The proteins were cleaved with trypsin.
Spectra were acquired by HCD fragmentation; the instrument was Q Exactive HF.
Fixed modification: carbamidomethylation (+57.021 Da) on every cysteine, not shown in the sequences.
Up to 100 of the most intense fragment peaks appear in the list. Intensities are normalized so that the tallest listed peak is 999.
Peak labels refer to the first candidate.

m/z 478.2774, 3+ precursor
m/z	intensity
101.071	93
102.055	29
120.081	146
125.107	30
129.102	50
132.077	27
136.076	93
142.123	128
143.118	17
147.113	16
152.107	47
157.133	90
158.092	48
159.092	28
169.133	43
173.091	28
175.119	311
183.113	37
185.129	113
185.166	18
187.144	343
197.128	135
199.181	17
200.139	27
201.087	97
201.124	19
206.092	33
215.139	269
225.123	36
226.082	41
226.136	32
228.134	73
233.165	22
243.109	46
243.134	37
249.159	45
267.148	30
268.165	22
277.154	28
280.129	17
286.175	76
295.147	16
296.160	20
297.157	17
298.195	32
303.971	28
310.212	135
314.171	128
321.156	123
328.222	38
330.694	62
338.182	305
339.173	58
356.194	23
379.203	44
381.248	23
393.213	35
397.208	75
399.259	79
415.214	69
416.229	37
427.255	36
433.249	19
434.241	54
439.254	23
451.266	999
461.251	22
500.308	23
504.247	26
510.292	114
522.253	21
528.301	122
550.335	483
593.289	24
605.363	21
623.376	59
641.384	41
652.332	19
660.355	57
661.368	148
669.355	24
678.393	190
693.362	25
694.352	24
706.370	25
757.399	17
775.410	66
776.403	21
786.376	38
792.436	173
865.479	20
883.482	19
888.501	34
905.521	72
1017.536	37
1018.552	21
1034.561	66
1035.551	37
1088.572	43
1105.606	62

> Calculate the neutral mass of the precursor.
Mass (neutral) 1431.810 Da, computed as (m/z − 1.00728) × 3.

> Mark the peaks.
imm. Q (101.071), imm. E (102.055), imm. Y (136.076), int. LA-CO (157.133), y1-NH3 (158.092), int. AE-CO (173.091), y1 (175.119), int. LA (185.129), a2 (187.144), b2-H2O (197.128), int. LN-CO (200.139), int. AE (201.087), b2 (215.139), int. EL-H2O (225.123), y3 2+ (226.136), int. LN (228.134), int. NQ (243.109), int. EL (243.134), int. LY-CO (249.159), int. TLA-H2O (268.165), int. LY (277.154), int. TLA (286.175), int. LAE-H2O (296.160), b3-H2O (310.212), int. LAE (314.171), y2-NH3 (321.156), b3 (328.222), y2 (338.182), int. LNQ (356.194), b4-H2O (381.248), b4 (399.259), int. LAEL (427.255), y3-NH3 (434.241), y3 (451.266), a5 (500.308), b5-H2O (510.292), b5 (528.301), y4 (550.335), b6-H2O (623.376), b6 (641.384), y5-NH3 (661.368), y5 (678.393), y6-NH3 (775.410), y6 (792.436), b8-H2O (865.479), b8 (883.482), y7-NH3 (888.501), y7 (905.521), y8-NH3 (1017.536), y8 (1034.561), y9-NH3 (1088.572), y9 (1105.606)

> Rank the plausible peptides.
LTLAELNQVLYR - confident

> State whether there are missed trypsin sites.
No.

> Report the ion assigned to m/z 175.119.
The signal at m/z 175.119 is annotated y1: the last residue (R), charge 1+.